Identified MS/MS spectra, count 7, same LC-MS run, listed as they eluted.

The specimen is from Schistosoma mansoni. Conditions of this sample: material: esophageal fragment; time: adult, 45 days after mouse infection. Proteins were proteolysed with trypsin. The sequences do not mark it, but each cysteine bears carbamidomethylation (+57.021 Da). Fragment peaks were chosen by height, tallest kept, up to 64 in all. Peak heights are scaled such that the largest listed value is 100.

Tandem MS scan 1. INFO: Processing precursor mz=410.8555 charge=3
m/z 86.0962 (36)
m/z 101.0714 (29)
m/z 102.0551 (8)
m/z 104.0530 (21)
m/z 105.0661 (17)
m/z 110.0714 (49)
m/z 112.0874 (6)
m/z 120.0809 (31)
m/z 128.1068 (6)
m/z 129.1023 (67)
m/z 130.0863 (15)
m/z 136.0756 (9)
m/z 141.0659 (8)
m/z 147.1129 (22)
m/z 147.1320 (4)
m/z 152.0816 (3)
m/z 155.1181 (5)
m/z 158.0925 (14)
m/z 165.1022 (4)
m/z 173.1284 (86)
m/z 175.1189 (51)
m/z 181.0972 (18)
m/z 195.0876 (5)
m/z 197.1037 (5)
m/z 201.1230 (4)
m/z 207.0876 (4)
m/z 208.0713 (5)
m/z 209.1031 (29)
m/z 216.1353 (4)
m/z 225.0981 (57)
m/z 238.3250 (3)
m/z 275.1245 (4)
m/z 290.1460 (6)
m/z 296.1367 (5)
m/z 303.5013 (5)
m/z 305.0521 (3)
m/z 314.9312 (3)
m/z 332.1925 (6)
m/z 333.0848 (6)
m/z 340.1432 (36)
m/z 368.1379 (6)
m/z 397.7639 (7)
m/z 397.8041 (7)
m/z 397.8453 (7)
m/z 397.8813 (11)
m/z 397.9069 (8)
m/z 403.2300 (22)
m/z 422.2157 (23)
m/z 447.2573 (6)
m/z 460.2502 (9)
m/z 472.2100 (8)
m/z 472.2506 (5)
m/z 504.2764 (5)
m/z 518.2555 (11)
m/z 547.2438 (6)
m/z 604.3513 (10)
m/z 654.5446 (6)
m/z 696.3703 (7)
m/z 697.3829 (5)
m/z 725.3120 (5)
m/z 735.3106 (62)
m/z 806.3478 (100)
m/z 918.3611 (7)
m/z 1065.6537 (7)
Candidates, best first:
* TVSHAGCDIDR, 0.99
Mods: only the fixed ones
Elemental formula: C48H79N17O19S
Mass error: -1.0 ppm
Matched intensity: 53%
Bond coverage: 8 of 10
Neutral mass: 1229.545 Da
Fragment annotation: y7 at 806.3478 | a2 at 173.1284 | y6 at 735.3106 | SH internal at 225.0981 | y1 at 175.1189 | immonium H at 110.0714 | immonium L/I at 86.0962 | HA internal at 209.1031 | y3 at 403.2300 | y1-NH3 at 158.0925 | y4 at 518.2555 | y8^2+ at 472.2100 | immonium R-NH3 at 112.0874 | y2 at 290.1460 | GCD internal at 333.0848 | SHA internal at 296.1367 | SH-CO internal at 197.1037 | SH-H2O internal at 207.0876 | b2 at 201.1230

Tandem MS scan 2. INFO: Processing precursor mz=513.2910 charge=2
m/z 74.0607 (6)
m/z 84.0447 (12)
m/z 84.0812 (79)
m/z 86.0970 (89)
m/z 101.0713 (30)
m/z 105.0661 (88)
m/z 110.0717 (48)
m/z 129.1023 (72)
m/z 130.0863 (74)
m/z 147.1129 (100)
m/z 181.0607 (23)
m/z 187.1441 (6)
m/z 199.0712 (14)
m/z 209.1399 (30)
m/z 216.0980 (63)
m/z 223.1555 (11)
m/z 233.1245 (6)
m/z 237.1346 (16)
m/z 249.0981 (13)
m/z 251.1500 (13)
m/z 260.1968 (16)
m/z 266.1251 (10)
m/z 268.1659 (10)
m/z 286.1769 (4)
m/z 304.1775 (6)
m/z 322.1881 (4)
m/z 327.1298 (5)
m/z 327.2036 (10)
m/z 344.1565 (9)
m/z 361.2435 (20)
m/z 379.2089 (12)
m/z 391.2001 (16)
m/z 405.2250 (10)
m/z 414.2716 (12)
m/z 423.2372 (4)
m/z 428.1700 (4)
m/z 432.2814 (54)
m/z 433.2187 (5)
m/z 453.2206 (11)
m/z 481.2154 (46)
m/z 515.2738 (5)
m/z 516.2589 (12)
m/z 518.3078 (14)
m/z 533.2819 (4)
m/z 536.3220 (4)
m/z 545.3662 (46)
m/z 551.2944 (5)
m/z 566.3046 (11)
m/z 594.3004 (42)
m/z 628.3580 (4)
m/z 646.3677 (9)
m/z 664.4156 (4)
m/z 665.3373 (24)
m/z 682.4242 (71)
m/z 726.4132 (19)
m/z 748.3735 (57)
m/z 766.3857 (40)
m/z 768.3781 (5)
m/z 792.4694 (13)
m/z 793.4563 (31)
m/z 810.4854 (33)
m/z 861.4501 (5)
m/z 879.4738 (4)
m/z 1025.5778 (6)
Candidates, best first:
* SQQHIATIK, 0.99
Mods: none
Elemental formula: C44H76N14O14
Mass error: +0.9 ppm
Matched intensity: 80%
Bond coverage: 7 of 8
Neutral mass: 1024.567 Da
Fragment annotation: y1 at 147.1129 | immonium L/I at 86.0970 | immonium K-NH3 at 84.0812 | y1-NH3 at 130.0863 | y1-H2O at 129.1023 | y6 at 682.4242 | b2 at 216.0980 | b7-H2O at 748.3735 | y4 at 432.2814 | immonium H at 110.0717 | y5 at 545.3662 | b4 at 481.2154 | b5 at 594.3004 | b7 at 766.3857 | y7 at 810.4854 | y7-NH3 at 793.4563 | immonium Q at 101.0713 | b6 at 665.3373 | y3 at 361.2435 | y2 at 260.1968 | b2-NH3 at 199.0712 | y7-H2O at 792.4694 | HI internal at 251.1500 | y4-H2O at 414.2716 | immonium Q-NH3 at 84.0447 | QHI internal at 379.2089 | HI-CO internal at 223.1555 | a4 at 453.2206 | a5 at 566.3046 | IAT-H2O internal at 268.1659 | QH internal at 266.1251 | b3 at 344.1565 | prec at 1025.5778 | immonium T at 74.0607 | b3-NH3 at 327.1298 | b8-H2O at 861.4501 | HIAT internal at 423.2372 | IAT internal at 286.1769 | b8 at 879.4738 | y6-H2O at 664.4156 | HIA internal at 322.1881

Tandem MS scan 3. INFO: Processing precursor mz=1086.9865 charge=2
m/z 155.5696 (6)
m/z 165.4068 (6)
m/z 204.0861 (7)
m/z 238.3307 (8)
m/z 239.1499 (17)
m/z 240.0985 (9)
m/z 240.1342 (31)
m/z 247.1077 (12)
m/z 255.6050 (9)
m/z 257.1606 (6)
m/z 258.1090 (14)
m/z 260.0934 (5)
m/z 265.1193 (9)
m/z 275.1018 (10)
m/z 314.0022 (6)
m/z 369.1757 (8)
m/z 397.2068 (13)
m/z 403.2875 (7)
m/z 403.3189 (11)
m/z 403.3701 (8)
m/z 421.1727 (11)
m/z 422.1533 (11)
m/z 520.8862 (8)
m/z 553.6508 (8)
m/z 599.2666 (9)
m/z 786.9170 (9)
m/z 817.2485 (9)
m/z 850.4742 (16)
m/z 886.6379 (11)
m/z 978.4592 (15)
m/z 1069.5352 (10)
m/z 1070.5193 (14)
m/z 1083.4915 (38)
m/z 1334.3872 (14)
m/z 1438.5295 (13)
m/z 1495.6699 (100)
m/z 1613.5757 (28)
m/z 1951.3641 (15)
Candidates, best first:
* EYEQKPNNSPATQSSDSYK, 0.90
Mods: none
Elemental formula: C91H137N25O37
Mass error: -1.0 ppm
Matched intensity: 37%
Bond coverage: 5 of 18
Neutral mass: 2171.958 Da
Fragment annotation: y14 at 1495.6699 | y10 at 1083.4915 | y3 at 397.2068 | b3 at 422.1533 | YEQ internal at 421.1727 | b2-H2O at 275.1018 | a2 at 265.1193 | y5 at 599.2666

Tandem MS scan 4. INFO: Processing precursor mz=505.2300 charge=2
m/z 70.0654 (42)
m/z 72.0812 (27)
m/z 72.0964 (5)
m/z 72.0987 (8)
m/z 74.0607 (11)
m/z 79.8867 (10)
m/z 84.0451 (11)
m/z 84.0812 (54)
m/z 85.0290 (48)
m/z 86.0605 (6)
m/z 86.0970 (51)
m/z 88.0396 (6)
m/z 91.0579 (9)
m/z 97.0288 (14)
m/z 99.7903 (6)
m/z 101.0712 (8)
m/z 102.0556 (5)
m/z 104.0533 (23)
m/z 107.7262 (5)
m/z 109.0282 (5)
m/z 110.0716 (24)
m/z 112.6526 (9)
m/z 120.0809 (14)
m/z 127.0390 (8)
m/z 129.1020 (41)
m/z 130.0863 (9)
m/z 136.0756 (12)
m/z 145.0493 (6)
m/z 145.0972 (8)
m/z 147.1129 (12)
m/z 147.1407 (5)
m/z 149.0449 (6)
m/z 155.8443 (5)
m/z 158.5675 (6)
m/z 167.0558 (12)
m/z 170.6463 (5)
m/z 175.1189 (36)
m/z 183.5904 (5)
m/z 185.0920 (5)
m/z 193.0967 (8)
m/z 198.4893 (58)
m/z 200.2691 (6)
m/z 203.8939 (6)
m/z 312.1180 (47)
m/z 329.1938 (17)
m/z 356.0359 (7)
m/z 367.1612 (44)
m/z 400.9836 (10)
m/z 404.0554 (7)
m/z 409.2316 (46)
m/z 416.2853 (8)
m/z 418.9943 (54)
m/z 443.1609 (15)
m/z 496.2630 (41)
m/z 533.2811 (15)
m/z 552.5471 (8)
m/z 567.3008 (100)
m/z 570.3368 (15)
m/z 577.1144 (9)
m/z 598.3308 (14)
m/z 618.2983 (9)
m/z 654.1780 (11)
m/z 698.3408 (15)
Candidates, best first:
* [Gln->pyro-Glu]-QEAMASPHR, 0.99
Mods: cyclisation to pyroglutamate on the N-terminus
Elemental formula: C41H64N14O14S
Mass error: +0.7 ppm
Matched intensity: 36%
Bond coverage: 5 of 8
Neutral mass: 1008.445 Da
Fragment annotation: y5 at 567.3008 | b3 at 312.1180 | y3 at 409.2316 | immonium P at 70.0654 | y4 at 496.2630 | y1 at 175.1189 | immonium H at 110.0716 | immonium M at 104.0533 | y6 at 698.3408 | b4 at 443.1609 | a1 at 84.0451 | immonium Q at 101.0712 | immonium E at 102.0556

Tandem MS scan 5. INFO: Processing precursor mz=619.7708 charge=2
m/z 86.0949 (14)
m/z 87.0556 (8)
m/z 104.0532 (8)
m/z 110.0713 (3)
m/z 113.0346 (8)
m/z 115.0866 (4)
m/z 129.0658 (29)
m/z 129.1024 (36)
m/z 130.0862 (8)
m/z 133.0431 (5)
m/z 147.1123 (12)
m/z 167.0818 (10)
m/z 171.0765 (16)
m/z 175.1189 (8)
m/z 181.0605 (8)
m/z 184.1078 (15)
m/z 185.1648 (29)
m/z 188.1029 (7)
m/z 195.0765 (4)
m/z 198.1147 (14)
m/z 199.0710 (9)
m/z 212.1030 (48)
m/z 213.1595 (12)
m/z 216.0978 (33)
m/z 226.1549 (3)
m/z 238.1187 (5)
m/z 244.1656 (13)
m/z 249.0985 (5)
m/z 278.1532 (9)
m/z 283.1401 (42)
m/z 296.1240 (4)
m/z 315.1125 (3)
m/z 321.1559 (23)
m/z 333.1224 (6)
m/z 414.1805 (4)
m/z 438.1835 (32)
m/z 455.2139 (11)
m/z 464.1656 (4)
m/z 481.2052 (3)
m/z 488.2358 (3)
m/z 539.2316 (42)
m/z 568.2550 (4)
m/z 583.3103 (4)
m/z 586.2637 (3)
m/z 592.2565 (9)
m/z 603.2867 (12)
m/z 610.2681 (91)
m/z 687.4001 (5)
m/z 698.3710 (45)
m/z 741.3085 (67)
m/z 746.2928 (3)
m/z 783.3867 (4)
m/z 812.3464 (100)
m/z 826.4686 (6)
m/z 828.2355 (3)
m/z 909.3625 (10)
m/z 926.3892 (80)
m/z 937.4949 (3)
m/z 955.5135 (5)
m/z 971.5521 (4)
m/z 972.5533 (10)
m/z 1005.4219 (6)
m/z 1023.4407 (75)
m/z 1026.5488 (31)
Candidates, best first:
* TNPNAMATCMK, 0.99
Mods: only the fixed ones
Elemental formula: C48H83N15O17S3
Mass error: +1.4 ppm
Matched intensity: 68%
Bond coverage: 9 of 10
Neutral mass: 1237.527 Da
Fragment annotation: y7 at 812.3464 | y5 at 610.2681 | y8 at 926.3892 | y9 at 1023.4407 | y6 at 741.3085 | NP internal at 212.1030 | PNA internal at 283.1401 | y4 at 539.2316 | y1-H2O at 129.1024 | b2 at 216.0978 | y3 at 438.1835 | NP-CO internal at 184.1078 | y1 at 147.1123 | y8-NH3 at 909.3625 | b2-NH3 at 199.0710 | y2 at 278.1532 | y5-H2O at 592.2565 | immonium N at 87.0556 | y1-NH3 at 130.0862 | immonium M at 104.0532 | a2 at 188.1029 | ATC internal at 333.1224 | y9-H2O at 1005.4219 | immonium C(cam) at 133.0431 | b3-NH3 at 296.1240 | PNAM internal at 414.1805 | MATC internal at 464.1656 | b5-NH3 at 481.2052 | ATC-H2O internal at 315.1125 | PNAMAT internal at 586.2637

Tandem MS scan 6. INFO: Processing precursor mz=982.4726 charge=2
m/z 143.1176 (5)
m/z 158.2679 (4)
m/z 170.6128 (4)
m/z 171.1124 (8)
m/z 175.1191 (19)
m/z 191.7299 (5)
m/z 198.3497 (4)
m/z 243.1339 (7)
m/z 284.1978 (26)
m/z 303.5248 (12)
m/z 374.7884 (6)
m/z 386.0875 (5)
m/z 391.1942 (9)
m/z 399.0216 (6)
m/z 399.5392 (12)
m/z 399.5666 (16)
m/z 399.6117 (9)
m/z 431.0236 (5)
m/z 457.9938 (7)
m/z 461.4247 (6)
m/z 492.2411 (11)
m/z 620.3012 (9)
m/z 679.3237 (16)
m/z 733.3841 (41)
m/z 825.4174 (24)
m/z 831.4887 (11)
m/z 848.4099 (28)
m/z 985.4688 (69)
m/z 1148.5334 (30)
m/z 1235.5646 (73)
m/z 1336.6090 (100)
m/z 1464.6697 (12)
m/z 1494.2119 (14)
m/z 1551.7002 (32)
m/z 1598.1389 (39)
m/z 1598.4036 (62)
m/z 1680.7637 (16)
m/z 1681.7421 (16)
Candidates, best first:
* GLIESQTSYHDIQTSER, 0.99
Mods: none
Elemental formula: C82H130N24O32
Mass error: +1.2 ppm
Matched intensity: 62%
Bond coverage: 14 of 16
Neutral mass: 1962.931 Da
Fragment annotation: y11 at 1336.6090 | y10 at 1235.5646 | y8 at 985.4688 | y6 at 733.3841 | y13 at 1551.7002 | y9 at 1148.5334 | y7 at 848.4099 | b3 at 284.1978 | y1 at 175.1191 | y12 at 1464.6697 | y4 at 492.2411 | y5 at 620.3012 | y3 at 391.1942 | b2 at 171.1124 | IE internal at 243.1339 | a2 at 143.1176

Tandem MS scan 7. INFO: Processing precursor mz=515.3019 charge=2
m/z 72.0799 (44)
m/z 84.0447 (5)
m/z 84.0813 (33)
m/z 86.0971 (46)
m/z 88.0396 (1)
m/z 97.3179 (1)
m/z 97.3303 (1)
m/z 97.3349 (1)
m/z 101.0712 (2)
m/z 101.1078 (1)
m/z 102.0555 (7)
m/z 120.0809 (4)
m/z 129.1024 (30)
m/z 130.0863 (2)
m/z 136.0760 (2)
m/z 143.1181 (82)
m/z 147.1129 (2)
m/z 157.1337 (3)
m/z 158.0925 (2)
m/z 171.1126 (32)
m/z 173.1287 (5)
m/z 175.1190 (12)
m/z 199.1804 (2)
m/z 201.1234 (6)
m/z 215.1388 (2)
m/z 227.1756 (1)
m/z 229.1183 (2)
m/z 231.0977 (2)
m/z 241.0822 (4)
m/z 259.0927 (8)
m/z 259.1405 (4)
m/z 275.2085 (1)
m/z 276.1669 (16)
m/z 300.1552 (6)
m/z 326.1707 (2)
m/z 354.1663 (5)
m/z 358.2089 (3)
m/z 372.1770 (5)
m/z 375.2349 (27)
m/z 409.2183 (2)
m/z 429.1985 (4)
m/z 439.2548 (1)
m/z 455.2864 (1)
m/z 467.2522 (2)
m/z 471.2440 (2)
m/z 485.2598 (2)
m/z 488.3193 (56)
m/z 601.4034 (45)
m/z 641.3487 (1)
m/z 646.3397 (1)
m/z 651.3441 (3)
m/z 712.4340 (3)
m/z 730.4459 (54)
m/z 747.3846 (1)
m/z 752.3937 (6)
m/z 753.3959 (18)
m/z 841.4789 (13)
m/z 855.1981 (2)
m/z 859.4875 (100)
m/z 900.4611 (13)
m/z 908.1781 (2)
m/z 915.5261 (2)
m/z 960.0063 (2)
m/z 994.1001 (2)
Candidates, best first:
* AVEEILVTR, 0.99
Mods: none
Elemental formula: C45H80N12O15
Mass error: +2.6 ppm
Matched intensity: 80%
Bond coverage: 7 of 8
Neutral mass: 1028.589 Da
Fragment annotation: y7 at 859.4875 | a2 at 143.1181 | y4 at 488.3193 | y6 at 730.4459 | immonium L/I at 86.0971 | y5 at 601.4034 | immonium V at 72.0799 | b2 at 171.1126 | y3 at 375.2349 | y2 at 276.1669 | y7-H2O at 841.4789 | y1 at 175.1190 | EE internal at 259.0927 | immonium E at 102.0555 | b3 at 300.1552 | VT internal at 201.1234 | EEI internal at 372.1770 | VT-CO internal at 173.1287 | EEI-H2O internal at 354.1663 | immonium E-H2O at 84.0447 | y2-NH3 at 259.1405 | EE-H2O internal at 241.0822 | b4 at 429.1985 | y3-NH3 at 358.2089 | y6-H2O at 712.4340 | VE internal at 229.1183 | EE-CO internal at 231.0977 | VEEI internal at 471.2440 | y1-NH3 at 158.0925 | EEIL internal at 485.2598 | IL-CO internal at 199.1804 | EILV internal at 455.2864 | IL internal at 227.1756